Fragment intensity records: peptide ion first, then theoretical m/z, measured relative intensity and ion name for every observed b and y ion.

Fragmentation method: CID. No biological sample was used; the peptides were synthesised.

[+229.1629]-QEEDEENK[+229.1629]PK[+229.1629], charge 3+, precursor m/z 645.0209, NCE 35
```text
[358.229, 7] "b1+"
[376.276, 8] "y1+"
[415.797, 12] "y3++"
[472.818, 26] "y4++"
[473.328, 68] "y2+"
[487.271, 11] "b2+"
[537.340, 24] "y5++"
[601.861, 100] "y6++"
[616.314, 12] "b3+"
[659.374, 15] "y7++"
[723.896, 18] "y8++"
[730.867, 31] "b8++"
[731.341, 84] "b4+"
[779.393, 9] "b9++"
[788.417, 28] "y9++"
[830.586, 2] "y3+"
[860.383, 13] "b5+"
[944.629, 3] "y4+"
[989.426, 13] "b6+"
[1073.672, 1] "y5+"
[1103.469, 5] "b7+"
[1460.727, 1] "b8+"
```

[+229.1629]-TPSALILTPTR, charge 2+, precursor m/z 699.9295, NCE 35
```text
[331.218, 32] "b1+"
[373.219, 5] "y3+"
[474.267, 6] "y4+"
[515.303, 2] "b3+"
[586.340, 15] "b4+"
[587.351, 10] "y5+"
[812.508, 16] "b6+"
[813.519, 11] "y7+"
[884.556, 4] "y8+"
[925.592, 15] "b7+"
[971.588, 8] "y9+"
[1026.640, 15] "b8+"
[1068.641, 100] "y10+"
[1224.740, 4] "b10+"
```

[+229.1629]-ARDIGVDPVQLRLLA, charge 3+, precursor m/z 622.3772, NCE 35
```text
[286.671, 5] "b3++"
[421.258, 3] "b6++"
[478.772, 100] "b7++"
[527.298, 1] "b8++"
[576.832, 3] "b9++"
[585.408, 1] "y5+"
[640.862, 2] "b10++"
[713.467, 2] "y6+"
[909.588, 39] "y8+"
[956.536, 1] "b7+"
```

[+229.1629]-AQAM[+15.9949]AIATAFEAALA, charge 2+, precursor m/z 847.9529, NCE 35
```text
[793.409, 67] "y8+"
[831.460, 100] "b6+"
[902.497, 67] "b7+"
[1003.544, 33] "b8+"
[1074.582, 67] "b9+"
```

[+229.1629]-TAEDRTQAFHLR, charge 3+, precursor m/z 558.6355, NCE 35
```text
[175.119, 8] "y1+"
[286.669, 1] "y4++"
[288.203, 3] "y2+"
[322.187, 1] "y5++"
[331.218, 4] "b1+"
[401.716, 8] "b5++"
[402.255, 9] "b2+"
[425.262, 6] "y3+"
[436.741, 3] "y7++"
[452.240, 3] "b6++"
[514.791, 72] "y8++"
[516.270, 12] "b7++"
[531.298, 59] "b3+"
[551.788, 6] "b8++"
[572.330, 100] "y4+"
[625.322, 18] "b9++"
[636.826, 3] "y10++"
[643.367, 9] "y5+"
[646.325, 27] "b4+"
[672.344, 11] "y11++"
[693.852, 66] "b10++"
[750.394, 42] "b11++"
[771.426, 6] "y6+"
[872.474, 10] "y7+"
[1249.637, 2] "b9+"
```

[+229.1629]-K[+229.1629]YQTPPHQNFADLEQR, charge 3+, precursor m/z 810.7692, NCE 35
```text
[303.178, 27] "y2+"
[439.779, 20] "b3++"
[490.302, 27] "b4++"
[538.829, 13] "b5++"
[545.304, 67] "y4+"
[587.428, 13] "b1+"
[629.302, 33] "y10++"
[655.885, 27] "b7++"
[660.331, 20] "y5+"
[677.829, 13] "y11++"
[719.914, 40] "b8++"
[726.355, 67] "y12++"
[731.368, 27] "y6+"
[750.491, 33] "b2+"
[776.935, 40] "b9++"
[840.908, 7] "y14++"
[850.470, 13] "b10++"
[878.550, 27] "b3+"
[885.988, 7] "b11++"
[943.502, 100] "b12++"
[979.598, 60] "b4+"
[992.480, 27] "y8+"
[1000.044, 13] "b13++"
[1064.565, 47] "b14++"
[1120.538, 27] "y9+"
[1128.594, 13] "b15++"
[1257.597, 7] "y10+"
[1354.650, 13] "y11+"
[1451.703, 13] "y12+"
```

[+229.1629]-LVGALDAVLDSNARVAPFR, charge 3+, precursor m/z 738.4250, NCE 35
```text
[245.642, 1] "y4++"
[343.254, 14] "b1+"
[419.240, 6] "y3+"
[442.323, 8] "b2+"
[465.767, 2] "y8++"
[490.277, 11] "y4+"
[499.344, 5] "b3+"
[509.283, 100] "y9++"
[566.797, 2] "y10++"
[570.381, 11] "b4+"
[589.346, 10] "y5+"
[623.339, 5] "y11++"
[672.873, 6] "y12++"
[683.465, 8] "b5+"
[708.391, 43] "y13++"
[745.447, 2] "y6+"
[765.905, 5] "y14++"
[798.492, 34] "b6+"
[812.965, 7] "b14++"
[816.484, 4] "y7+"
[822.447, 4] "y15++"
[857.965, 6] "y16++"
[862.499, 9] "b15++"
[869.529, 16] "b7+"
[886.476, 14] "y17++"
[898.017, 11] "b16++"
[930.527, 2] "y8+"
[936.010, 16] "y18++"
[946.544, 3] "b17++"
[968.598, 10] "b8+"
[1017.559, 5] "y9+"
[1020.078, 22] "b18++"
[1081.682, 4] "b9+"
[1132.586, 2] "y10+"
[1196.709, 25] "b10+"
[1245.670, 2] "y11+"
```

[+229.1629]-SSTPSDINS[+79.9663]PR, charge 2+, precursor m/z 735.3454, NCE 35
```text
[272.172, 97] "y2+"
[317.202, 7] "b1+"
[391.166, 2] "y6++"
[404.234, 8] "b2+"
[434.682, 1] "y7++"
[439.170, 6] "y3+"
[483.208, 3] "y8++"
[505.282, 20] "b3+"
[533.732, 2] "y9++"
[553.213, 8] "y4+"
[577.248, 5] "y10++"
[602.335, 9] "b4+"
[666.297, 47] "y5+"
[689.367, 23] "b5+"
[781.324, 6] "y6+"
[804.394, 100] "b6+"
[868.356, 10] "y7+"
[917.478, 13] "b7+"
[965.409, 12] "y8+"
[1031.521, 11] "b8+"
[1066.456, 3] "y9+"
[1153.489, 4] "y10+"
[1198.519, 14] "b9+"
[1295.572, 7] "b10+"
```

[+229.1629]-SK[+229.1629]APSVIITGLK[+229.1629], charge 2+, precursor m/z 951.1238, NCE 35
```text
[317.202, 2] "b1+"
[376.276, 34] "y1+"
[489.360, 13] "y2+"
[514.829, 13] "b6++"
[546.381, 36] "y3+"
[571.371, 31] "b7++"
[614.397, 1] "y10++"
[627.913, 14] "b8++"
[647.429, 69] "y4+"
[674.460, 58] "b2+"
[678.437, 8] "b9++"
[706.948, 15] "b10++"
[745.497, 78] "b3+"
[760.513, 46] "y5+"
[763.490, 9] "b11++"
[793.026, 24] "y11++"
[842.550, 3] "b4+"
[873.597, 78] "y6+"
[929.582, 43] "b5+"
[972.665, 8] "y7+"
[1028.651, 39] "b6+"
[1059.698, 6] "y8+"
[1141.734, 52] "b7+"
[1156.750, 100] "y9+"
[1227.787, 38] "y10+"
[1254.819, 43] "b8+"
[1355.866, 25] "b9+"
[1412.888, 15] "b10+"
[1525.972, 28] "b11+"
[1585.045, 3] "y11+"
```

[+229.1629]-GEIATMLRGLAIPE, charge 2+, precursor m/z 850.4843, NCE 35
```text
[245.113, 4] "y2+"
[287.192, 2] "b1+"
[358.197, 1] "y3+"
[416.234, 12] "b2+"
[529.318, 8] "b3+"
[551.318, 8] "b8++"
[579.829, 4] "b9++"
[600.355, 7] "b4+"
[636.371, 11] "b10++"
[671.889, 100] "b11++"
[701.403, 5] "b5+"
[707.392, 1] "y13++"
[728.431, 90] "b12++"
[755.441, 6] "y7+"
[776.958, 12] "b13++"
[832.444, 10] "b6+"
[868.525, 3] "y8+"
[945.528, 6] "b7+"
[999.566, 5] "y9+"
[1100.613, 9] "y10+"
[1101.629, 6] "b8+"
[1171.650, 12] "y11+"
[1271.734, 2] "b10+"
[1284.734, 10] "y12+"
[1342.771, 9] "b11+"
[1413.777, 2] "y13+"
[1455.855, 25] "b12+"
```

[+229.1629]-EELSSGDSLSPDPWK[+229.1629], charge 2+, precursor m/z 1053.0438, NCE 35
```text
[359.213, 4] "b1+"
[376.276, 20] "y1+"
[488.255, 5] "b2+"
[562.355, 4] "y2+"
[601.339, 6] "b3+"
[659.408, 100] "y3+"
[665.846, 1] "y10++"
[688.371, 5] "b4+"
[709.362, 1] "y11++"
[752.878, 2] "y12++"
[774.435, 2] "y4+"
[775.404, 6] "b5+"
[832.425, 3] "b6+"
[871.488, 13] "y5+"
[873.941, 4] "y14++"
[947.452, 31] "b7+"
[958.520, 10] "y6+"
[1034.484, 7] "b8+"
[1071.604, 1] "y7+"
[1147.568, 8] "b9+"
[1158.636, 13] "y8+"
[1234.600, 12] "b10+"
[1273.663, 2] "y9+"
[1330.684, 2] "y10+"
[1331.653, 4] "b11+"
[1417.716, 2] "y11+"
[1446.680, 40] "b12+"
[1504.748, 3] "y12+"
[1617.832, 1] "y13+"
```